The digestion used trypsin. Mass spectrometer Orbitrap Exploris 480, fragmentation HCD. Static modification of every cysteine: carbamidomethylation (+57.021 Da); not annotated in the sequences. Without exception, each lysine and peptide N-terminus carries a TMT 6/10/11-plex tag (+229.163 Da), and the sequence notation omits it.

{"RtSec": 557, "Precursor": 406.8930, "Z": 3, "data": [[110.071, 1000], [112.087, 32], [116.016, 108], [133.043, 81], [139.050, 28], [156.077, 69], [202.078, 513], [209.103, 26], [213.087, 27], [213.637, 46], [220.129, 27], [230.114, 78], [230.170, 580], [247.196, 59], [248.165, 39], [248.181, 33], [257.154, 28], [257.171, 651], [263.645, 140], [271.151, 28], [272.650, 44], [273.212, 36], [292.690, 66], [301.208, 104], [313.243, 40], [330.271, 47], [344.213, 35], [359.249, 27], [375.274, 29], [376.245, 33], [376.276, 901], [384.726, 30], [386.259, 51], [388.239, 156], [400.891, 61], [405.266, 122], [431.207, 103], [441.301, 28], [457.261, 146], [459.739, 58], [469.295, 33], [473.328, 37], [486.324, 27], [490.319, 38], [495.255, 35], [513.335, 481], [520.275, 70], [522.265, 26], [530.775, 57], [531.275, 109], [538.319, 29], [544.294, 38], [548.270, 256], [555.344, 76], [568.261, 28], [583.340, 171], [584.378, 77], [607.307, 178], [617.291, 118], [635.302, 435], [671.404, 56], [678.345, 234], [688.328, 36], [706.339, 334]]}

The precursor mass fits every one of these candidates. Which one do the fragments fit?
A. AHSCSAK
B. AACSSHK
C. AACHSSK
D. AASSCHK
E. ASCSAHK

E, peptide ASCSAHK.

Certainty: high
Matched peaks: 110.071 (imm H); 376.276 (y1+); 257.171 (y2++); 230.170 (tag ion); 513.335 (y2+); 635.302 (b4+); 706.339 (b5+); 548.270 (b3+); 678.345 (a5+); 607.307 (a4+); 388.239 (b2+); 617.291 (b4-H2O+); 301.208 (b1+); 133.043 (imm C(cam)); 584.378 (y3+); 520.275 (a3+); 292.690 (y3++); 400.891 (precursor-H2O+++); 459.739 (y6++); 671.404 (y4+); 688.328 (b5-H2O+); 273.212 (a1+); 359.249 (y1-NH3+); 209.103 (int. AH)